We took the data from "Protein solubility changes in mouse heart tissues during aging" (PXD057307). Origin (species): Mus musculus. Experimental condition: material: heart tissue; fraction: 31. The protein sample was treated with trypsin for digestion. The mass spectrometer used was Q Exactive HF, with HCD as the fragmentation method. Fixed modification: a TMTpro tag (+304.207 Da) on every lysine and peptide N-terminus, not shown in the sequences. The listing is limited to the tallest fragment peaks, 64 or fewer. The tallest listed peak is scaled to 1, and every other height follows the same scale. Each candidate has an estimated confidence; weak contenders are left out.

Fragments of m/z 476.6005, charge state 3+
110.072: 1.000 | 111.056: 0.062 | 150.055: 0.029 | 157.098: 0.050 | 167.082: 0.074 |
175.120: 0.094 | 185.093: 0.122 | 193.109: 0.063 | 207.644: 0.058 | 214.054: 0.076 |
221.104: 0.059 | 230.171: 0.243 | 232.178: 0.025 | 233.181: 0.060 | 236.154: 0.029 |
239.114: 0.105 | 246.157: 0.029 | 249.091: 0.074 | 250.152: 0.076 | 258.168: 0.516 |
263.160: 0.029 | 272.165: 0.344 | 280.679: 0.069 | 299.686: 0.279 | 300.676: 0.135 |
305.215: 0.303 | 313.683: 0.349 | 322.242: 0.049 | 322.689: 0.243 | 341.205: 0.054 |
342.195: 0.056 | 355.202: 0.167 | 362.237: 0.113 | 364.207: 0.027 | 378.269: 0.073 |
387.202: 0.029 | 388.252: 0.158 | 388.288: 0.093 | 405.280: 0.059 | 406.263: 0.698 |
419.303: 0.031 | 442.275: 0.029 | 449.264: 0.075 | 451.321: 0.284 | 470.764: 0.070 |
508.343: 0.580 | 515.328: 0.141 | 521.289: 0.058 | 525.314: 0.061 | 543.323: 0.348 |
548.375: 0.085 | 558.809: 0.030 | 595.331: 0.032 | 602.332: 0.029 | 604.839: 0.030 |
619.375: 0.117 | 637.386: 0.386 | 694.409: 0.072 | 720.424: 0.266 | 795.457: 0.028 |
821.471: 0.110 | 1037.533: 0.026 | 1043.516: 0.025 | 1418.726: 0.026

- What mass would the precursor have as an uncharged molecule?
  Computed: 1426.780 Da. Method: (m/z − 1.00728) × 3.

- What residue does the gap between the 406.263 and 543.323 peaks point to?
  The observed gap, 137.060, agrees with the residue mass of histidine (H), 137.059.

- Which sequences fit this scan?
  THTM(+15.99)EGK
Match confidence: 99%

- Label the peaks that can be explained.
  m/z 110.072: imm H
m/z 221.104: internal HT-18
m/z 239.114: internal HT
m/z 249.091: internal TM(+15.99)
m/z 263.160: b2-18^2
m/z 272.165: b2^2
m/z 305.215: whole tag
m/z 313.683: b3-18^2
m/z 322.689: b3^2
m/z 378.269: a1
m/z 387.202: b4-18^2
m/z 406.263: b1
m/z 451.321: y1
m/z 508.343: y2
m/z 515.328: a2
m/z 525.314: b2-18
m/z 543.323: b2
m/z 619.375: y3-18
m/z 637.386: y3
m/z 720.424: y4-64
m/z 821.471: y5-64

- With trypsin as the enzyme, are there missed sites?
  No missed cleavages.

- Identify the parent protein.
  Kinesin-1 heavy chain (Kif5b, Q61768), residues 92 to 98; the same sequence is also encoded elsewhere (other genes: 5).